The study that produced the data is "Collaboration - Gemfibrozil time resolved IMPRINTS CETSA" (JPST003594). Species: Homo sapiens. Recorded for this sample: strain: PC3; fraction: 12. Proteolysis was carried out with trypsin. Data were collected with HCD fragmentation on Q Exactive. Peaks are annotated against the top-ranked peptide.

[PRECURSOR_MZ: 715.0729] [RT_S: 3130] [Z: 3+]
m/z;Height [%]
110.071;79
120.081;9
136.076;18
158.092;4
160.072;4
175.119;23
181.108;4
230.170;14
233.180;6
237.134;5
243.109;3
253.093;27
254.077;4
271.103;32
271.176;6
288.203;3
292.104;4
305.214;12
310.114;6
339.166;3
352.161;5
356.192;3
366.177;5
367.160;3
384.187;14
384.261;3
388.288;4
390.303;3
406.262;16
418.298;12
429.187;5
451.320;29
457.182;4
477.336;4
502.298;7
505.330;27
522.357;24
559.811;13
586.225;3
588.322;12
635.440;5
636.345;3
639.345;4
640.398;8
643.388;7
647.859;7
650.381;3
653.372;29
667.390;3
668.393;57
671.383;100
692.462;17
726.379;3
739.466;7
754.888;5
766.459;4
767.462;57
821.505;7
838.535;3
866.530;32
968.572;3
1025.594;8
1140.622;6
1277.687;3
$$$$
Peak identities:
* 451.320 = y(1) +K[+304.2071]
* 522.357 = y(2) +A
* 635.440 = y(3) +L
* 692.462 = y(4) +G
* 821.505 = y(5) +E
* 968.572 = y(6) +F
* 1025.594 = y(7) +G
* 1140.622 = y(8) +D
* 1277.687 = y(9) +H
* 639.345 = y(9)(2+)
* 406.262 = b(1) +[+304.2071]-T
* 505.330 = b(2) +V
* 668.393 = b(3) +Y
* 767.462 = b(4) +V
* 866.530 = b(5) +V
* 502.298 = b(6)(2+) +H
* 559.811 = b(7)(2+) +D
* 588.322 = b(8)(2+) +G
* 726.379 = b(10)(2+) +FE
* 754.888 = b(11)(2+) +G
* 650.381 = b(3)-H2O
* 477.336 = a(2)
* 640.398 = a(3)
* 739.466 = a(4)
* 838.535 = a(5)
* 237.134 = internal VH
* 253.093 = internal HD
* 310.114 = internal HDG
* 352.161 = internal VHD
* 457.182 = internal HDGF
* 110.071 = imm H
* 120.081 = imm F
* 136.076 = imm Y
* 305.214 = whole tag
Top hit: [+304.2071]-TVYVVHDGFEGLAK[+304.2071]
Probability correct: 99%
Also possible: -
Mods: a TMTpro tag on the N-terminus and a TMTpro tag on K14
Theoretical neutral mass: 2142.1970 Da
Precursor error: -0.1 ppm
Cleavages seen: 13 of 13
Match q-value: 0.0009
Protein match: ATP-dependent 6-phosphofructokinase, liver type (PFKL, P17858)
Position in protein: 431-444
Species: Homo sapiens
Observed mass: 2142.197 Da